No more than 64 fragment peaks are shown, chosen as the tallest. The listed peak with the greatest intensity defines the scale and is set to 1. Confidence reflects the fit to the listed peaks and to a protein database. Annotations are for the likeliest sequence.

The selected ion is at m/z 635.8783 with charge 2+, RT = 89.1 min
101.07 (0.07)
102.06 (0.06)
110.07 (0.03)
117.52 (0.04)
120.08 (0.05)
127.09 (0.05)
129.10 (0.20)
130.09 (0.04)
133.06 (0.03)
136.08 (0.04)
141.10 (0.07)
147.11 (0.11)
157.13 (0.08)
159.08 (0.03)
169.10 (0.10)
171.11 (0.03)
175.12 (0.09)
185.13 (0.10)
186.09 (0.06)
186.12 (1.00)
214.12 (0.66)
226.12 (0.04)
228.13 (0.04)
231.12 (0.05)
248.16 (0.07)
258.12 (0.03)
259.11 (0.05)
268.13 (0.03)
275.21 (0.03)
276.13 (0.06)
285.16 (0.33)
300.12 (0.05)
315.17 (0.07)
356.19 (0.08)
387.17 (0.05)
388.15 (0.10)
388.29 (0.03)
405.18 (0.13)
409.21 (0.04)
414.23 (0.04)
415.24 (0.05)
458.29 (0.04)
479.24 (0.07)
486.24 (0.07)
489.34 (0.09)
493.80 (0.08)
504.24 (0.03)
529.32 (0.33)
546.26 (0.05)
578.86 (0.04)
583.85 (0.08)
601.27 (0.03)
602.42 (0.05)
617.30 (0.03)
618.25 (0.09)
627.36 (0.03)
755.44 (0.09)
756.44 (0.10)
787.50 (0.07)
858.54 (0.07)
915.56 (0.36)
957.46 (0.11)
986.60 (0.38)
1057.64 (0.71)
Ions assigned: a2 (186.12), y11 (1057.64), b2 (214.12), y10 (986.60), y9 (915.56), y11++ (529.32), b3 (285.16), y1-H2O (129.10), y1 (147.11), int(AI) (185.13), y4 (489.34), b4 (356.19), y10++ (493.80), int(AI-CO) (157.13), y8 (858.54), y7 (787.50), int(AN) (186.09), y5 (602.42), y12++ (578.86), y1-NH3 (130.09), b3-NH3 (268.13), p-NH3++ (627.36), y2 (275.21), int(VA) (171.11), y3 (388.29)
Candidates, best first:
1. NVAAGANAITLKK	99%
Theoretical neutral mass: 1269.7405 Da
Mass error: +1.2 ppm
Share of listed intensity explained: 68%
Bond coverage: 11 of 12
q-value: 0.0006
Measured neutral mass: 1269.742 Da
Order not fixed by the main ion series: N7-A8

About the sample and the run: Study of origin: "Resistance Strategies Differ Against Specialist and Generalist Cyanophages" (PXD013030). Conditions of this sample: organism: Synechococcus; treatment: cyanophage infection. Proteins were cut into peptides with trypsin. The fragmentation method was HCD, and the measurements were made on Q Exactive.